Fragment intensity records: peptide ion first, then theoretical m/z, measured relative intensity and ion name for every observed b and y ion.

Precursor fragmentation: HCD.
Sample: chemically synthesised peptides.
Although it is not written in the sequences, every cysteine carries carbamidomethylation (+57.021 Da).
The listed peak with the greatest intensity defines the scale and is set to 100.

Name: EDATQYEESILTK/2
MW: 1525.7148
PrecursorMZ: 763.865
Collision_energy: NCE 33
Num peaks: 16
147.113 40 y(1)+
245.077 76 b(2)+
248.160 71 y(2)+
316.114 36 b(3)+
361.245 77 y(3)+
417.162 17 b(4)+
474.329 20 y(4)+
545.220 7 b(5)+
561.361 35 y(5)+
690.403 35 y(6)+
708.284 6 b(6)+
819.446 63 y(7)+
982.509 100 y(8)+
1110.568 30 y(9)+
1211.615 18 y(10)+
1282.652 7 y(11)+

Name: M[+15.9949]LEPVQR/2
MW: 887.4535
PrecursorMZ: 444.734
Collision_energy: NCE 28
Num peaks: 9
175.119 7 y(1)+
250.153 6 y(4)++
261.127 35 b(2)+
303.178 6 y(2)+
390.169 28 b(3)+
402.246 2 y(3)+
499.299 100 y(4)+
628.341 47 y(5)+
741.425 9 y(6)+

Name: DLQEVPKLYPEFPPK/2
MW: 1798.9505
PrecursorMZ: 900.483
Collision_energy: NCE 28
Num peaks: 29
147.113 4 y(1)+
229.118 9 b(2)+
244.166 12 y(2)+
341.218 97 y(3)+
357.177 34 b(3)+
439.226 1 y(7)++
486.219 82 b(4)+
488.287 22 y(4)+
585.288 26 b(5)+
592.322 1 b(10)++
608.342 9 y(10)++
656.843 2 b(11)++
657.876 7 y(11)++
682.341 2 b(6)+
714.382 24 y(6)+
722.398 5 y(12)++
730.377 2 b(12)++
786.427 11 y(13)++
842.969 9 y(14)++
877.445 12 y(7)+
923.520 10 b(8)+
990.529 7 y(8)+
1086.583 11 b(9)+
1118.625 3 y(9)+
1215.677 100 y(10)+
1312.678 9 b(11)+
1314.746 6 y(11)+
1443.788 4 y(12)+
1459.747 6 b(12)+

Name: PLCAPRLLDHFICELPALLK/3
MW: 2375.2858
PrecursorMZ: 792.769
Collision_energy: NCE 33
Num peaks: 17
147.113 53 y(1)+
211.144 35 b(2)+
260.197 39 y(2)+
518.784 22 b(9)++
541.371 43 y(5)+
587.313 100 b(10)++
660.848 51 b(11)++
717.390 39 b(12)++
797.405 45 b(13)++
861.926 60 b(14)++
918.468 92 b(15)++
943.528 40 y(8)+
1002.513 82 b(17)++
1036.561 66 b(9)+
1056.612 25 y(9)+
1083.582 43 y(18)++
1173.620 33 b(10)+

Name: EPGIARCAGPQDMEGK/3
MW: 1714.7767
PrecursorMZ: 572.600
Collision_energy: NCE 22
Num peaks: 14
204.134 5 y(2)+
402.681 27 y(7)++
431.192 15 y(8)++
464.217 1 y(4)+
466.711 1 y(9)++
546.726 3 y(10)++
579.244 8 y(5)+
624.777 19 y(11)++
660.295 100 y(12)++
707.303 3 y(6)+
745.348 21 y(14)++
804.356 21 y(7)+
861.377 20 y(8)+
932.414 3 y(9)+

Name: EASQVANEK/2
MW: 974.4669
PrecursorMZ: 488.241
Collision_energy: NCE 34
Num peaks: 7
147.113 51 y(1)+
276.155 15 y(2)+
390.198 44 y(3)+
461.235 100 y(4)+
560.304 76 y(5)+
688.362 17 y(6)+
775.394 46 y(7)+

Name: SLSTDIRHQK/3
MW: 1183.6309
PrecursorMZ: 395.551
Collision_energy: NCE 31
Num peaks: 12
147.113 21 y(1)+
201.123 19 b(2)+
275.171 3 y(2)+
341.211 32 y(5)++
398.725 7 y(6)++
412.230 5 y(3)+
449.249 12 y(7)++
492.765 100 y(8)++
549.307 4 y(9)++
568.331 5 y(4)+
681.415 7 y(5)+
796.442 14 y(6)+